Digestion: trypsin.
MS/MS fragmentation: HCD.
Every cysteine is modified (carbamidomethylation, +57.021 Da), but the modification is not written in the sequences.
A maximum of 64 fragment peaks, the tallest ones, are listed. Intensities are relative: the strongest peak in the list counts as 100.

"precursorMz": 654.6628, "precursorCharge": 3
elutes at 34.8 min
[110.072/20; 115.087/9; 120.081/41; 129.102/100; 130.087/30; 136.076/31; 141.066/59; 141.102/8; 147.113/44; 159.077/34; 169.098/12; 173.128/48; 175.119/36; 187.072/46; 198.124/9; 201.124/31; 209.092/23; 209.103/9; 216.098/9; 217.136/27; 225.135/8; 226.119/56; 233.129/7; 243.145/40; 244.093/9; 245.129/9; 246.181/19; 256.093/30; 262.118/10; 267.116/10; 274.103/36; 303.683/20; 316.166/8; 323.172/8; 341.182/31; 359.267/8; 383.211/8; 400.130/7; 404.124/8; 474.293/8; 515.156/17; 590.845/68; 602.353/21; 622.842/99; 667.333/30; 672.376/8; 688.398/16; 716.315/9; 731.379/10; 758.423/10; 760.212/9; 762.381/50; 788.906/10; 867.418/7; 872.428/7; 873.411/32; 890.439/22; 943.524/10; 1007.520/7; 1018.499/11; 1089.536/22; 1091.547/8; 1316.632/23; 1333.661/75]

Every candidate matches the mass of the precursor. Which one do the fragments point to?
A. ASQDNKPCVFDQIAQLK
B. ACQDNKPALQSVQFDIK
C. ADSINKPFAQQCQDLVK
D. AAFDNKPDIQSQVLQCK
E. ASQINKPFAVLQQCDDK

C

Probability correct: 99%
Labelled peaks:
147.113	y1
246.181	y2
359.267	y3
474.293	y4
602.353	y5
762.381	y6
890.439	y7
1018.499	y8
1089.536	y9
1333.661	y11
667.333	y11++
731.379	y12++
187.072	b2
274.103	b3
129.102	y1-H2O
130.087	y1-NH3
872.428	y7-H2O
873.411	y7-NH3
1316.632	y11-NH3
256.093	b3-H2O
159.077	a2
316.166	internal-PFA
404.124	internal-CQD
120.081	F immonium